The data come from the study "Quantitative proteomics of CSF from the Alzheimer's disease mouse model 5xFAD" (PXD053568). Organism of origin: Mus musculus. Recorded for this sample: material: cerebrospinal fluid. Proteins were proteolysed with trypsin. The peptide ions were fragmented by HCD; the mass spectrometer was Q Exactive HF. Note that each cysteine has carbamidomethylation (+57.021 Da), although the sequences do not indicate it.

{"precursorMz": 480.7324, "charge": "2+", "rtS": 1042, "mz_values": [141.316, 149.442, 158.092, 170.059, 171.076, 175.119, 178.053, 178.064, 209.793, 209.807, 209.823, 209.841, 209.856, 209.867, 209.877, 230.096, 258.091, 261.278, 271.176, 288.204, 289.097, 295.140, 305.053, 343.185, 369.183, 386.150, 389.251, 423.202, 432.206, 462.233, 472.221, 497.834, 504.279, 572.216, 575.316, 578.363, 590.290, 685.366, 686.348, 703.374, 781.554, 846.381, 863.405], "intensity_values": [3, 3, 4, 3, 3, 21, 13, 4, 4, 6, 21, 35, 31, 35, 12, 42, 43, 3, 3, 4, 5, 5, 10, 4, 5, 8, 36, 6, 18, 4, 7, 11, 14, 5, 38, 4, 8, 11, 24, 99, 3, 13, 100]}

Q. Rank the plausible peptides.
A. PCQADTIR (prob. 99%)

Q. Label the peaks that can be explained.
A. [(158.092, "y1-NH3+"), (175.119, "y1+"), (230.096, "a2+"), (258.091, "b2+"), (271.176, "y2-NH3+"), (288.204, "y2+"), (289.097, "int. CQ"), (343.185, "y6-H2O++"), (386.150, "b3+"), (389.251, "y3+"), (423.202, "y7-H2O++"), (432.206, "y7++"), (472.221, "prec-NH3++"), (504.279, "y4+"), (572.216, "b5+"), (575.316, "y5+"), (685.366, "y6-H2O+"), (686.348, "y6-NH3+"), (703.374, "y6+"), (846.381, "y7-NH3+"), (863.405, "y7+")]